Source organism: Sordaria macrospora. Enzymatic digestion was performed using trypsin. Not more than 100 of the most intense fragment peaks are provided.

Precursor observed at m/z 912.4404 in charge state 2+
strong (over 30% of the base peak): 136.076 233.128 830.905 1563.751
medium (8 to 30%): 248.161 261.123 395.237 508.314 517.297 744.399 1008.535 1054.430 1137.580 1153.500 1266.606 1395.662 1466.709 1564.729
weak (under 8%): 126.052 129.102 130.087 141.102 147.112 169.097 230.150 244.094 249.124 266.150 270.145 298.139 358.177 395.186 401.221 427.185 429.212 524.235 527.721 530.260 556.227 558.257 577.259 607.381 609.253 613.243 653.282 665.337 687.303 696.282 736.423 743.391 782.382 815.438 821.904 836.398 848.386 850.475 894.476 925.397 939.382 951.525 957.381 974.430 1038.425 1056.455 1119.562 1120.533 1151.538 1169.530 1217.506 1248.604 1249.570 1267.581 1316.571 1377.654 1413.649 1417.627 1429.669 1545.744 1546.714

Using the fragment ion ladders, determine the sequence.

Precursor m/z 912.4404 at 2+ works out to 1822.866 Da neutral mass.

y ladder, starting at 19.018 for water plus a proton, read from the C-terminus:
y1 147.112: +128.094 = K
y2 248.161: +101.049 = T
y4 508.314: +260.153 = a gap (could be F + L/I, in either order)
y5 607.381: +99.067 = V
y6 736.423: +129.042 = E
y7 850.475: +114.052 = N
y8 951.525: +101.050 = T
y9 1008.535: +57.010 = G
y10 1137.580: +129.045 = E
y11 1266.606: +129.026 = E
y12 1395.662: +129.056 = E
y13 1466.709: +71.047 = A
y14 1563.751: +97.042 = P
From: last y ion; to: whole peptide (MH+); difference: 260.12 = a gap (could be L/I + M(+15.99), or P + Y, in either order)

b ions read from the N-terminal end; the starting point is a proton (1.007):
b2 261.123: +260.116 = a gap (could be L/I + M(+15.99), or P + Y, in either order)
b3 358.177: +97.054 = P
b4 429.212: +71.035 = A
b5 558.257: +129.045 = E
b6 687.303: +129.046 = E
b ion 1217.506: +530.203 = an unassigned stretch
b ion 1316.571: +99.065 = V
b ion 1429.669: +113.098 = L/I
Last b ion to MH+ minus water: 376.19 = an unassigned stretch

The complement of y 248.161 lies 147.05 from b 1429.669: F

Combined: {260.116}PAEEEGTNEVLFTK. These steps give only the mass of each gap. L is written for L/I.

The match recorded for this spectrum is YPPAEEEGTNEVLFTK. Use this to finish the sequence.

YP weighs 260.116, for the gap of 260.116.
Its calculated mass is 1822.863 Da, and the precursor gives 1822.866.

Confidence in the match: 99%
Peak annotations:
1563.75: y_14
830.91: y_15^2
233.13: a_2
136.08: imm(Y)
1266.61: y_11
261.12: b_2
1008.54: y_9
1395.66: y_12
248.16: y_2
508.31: y_4
1137.58: y_10
1466.71: y_13
1316.57: b_12
298.14: internal PAE
1545.74: y_14-H2O
782.38: y_14^2
607.38: y_5
147.11: y_1
129.10: y_1-H2O
429.21: b_4
1217.51: b_11
169.10: internal PA
524.24: internal PPAEE
558.26: b_5
850.48: y_7
556.23: internal PAEEE
821.90: y_15-H2O^2
427.19: internal PAEE
266.15: internal PPA
230.15: y_2-H2O
687.30: b_6
1377.65: y_12-H2O
951.53: y_8
653.28: internal PPAEEE
1248.60: y_11-H2O
358.18: b_3
130.09: y_1-NH3
141.10: internal PA-CO
1546.71: y_14-NH3
401.22: a_4
736.42: y_6
1429.67: b_13
1120.53: y_10-NH3
249.12: internal FT
530.26: a_5
244.09: internal NE
613.24: internal PAEEEG
1119.56: y_10-H2O